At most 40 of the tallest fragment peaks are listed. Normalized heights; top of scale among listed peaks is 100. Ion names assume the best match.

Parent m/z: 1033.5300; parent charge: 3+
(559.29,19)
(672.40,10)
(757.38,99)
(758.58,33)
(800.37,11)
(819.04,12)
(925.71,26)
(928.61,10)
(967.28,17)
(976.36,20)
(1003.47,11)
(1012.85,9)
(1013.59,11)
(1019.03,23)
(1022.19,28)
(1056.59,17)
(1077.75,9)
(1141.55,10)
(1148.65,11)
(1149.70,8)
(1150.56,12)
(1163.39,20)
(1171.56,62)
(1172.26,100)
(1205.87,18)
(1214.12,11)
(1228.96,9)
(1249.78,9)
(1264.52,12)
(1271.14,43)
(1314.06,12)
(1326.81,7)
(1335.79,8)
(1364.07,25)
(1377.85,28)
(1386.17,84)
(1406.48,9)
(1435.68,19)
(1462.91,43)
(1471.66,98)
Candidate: none found

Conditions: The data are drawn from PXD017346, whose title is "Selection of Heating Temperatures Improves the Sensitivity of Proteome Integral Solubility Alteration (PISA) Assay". Sample origin: Homo sapiens. The digestion used trypsin. Recorded with CID fragmentation (instrument: Orbitrap Fusion). The fragment scans are low resolution (about ±0.5 m/z).